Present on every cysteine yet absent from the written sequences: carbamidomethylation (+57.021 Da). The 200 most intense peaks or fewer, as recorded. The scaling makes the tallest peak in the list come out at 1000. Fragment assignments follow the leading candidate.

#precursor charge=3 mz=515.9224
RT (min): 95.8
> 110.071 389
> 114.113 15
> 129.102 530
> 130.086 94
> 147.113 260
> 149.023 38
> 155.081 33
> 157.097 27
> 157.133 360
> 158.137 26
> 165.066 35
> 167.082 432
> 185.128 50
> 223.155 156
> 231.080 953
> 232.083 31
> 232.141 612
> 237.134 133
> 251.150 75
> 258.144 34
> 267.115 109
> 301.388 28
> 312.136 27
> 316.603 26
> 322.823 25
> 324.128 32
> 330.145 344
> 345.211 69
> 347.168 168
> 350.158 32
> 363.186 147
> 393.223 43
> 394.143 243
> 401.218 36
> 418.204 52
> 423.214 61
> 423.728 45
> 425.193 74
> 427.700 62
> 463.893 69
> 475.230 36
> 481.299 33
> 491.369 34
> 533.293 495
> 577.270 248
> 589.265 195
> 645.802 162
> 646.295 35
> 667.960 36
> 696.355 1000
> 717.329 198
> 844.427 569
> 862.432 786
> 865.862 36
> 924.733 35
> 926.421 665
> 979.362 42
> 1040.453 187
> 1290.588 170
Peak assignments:
* 232.14 = y2 +GR
* 347.17 = y3 +N(deam)
* 475.23 = y4 +Q
* 589.27 = y5 +N
* 717.33 = y6 +Q
* 427.70 = y7 2+ +H
* 1040.45 = y9 +GE
* 577.27 = y10 2+ +I
* 1290.59 = y11 +H
* 645.80 = y11 2+
* 463.89 = y12 3+ +V
* 157.10 = b2 +GV
* 393.22 = b4 +VH
* 330.15 = y3-NH3
* 129.10 = a2
* 324.13 = GEH internal
* 110.07 = H immonium
Putative peptide: GVVHIGEHQNQN(deam)GR
Confidence in the match: very high, 99%
Chemical formula: C63H100N24O22
Theoretical neutral mass: 1544.7444 Da
Matched intensity: 32%
Cleavages seen: 10 of 13
From protein: tRNA uridine 5-carboxymethylaminomethyl modification enzyme MnmG (mnmG, P56138)
Location: 159-172

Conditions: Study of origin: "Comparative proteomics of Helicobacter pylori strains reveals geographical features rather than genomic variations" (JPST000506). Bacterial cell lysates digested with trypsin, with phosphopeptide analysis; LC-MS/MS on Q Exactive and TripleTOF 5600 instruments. Recorded for this sample: organism: Helicobacter pylori. Digestion protease: trypsin.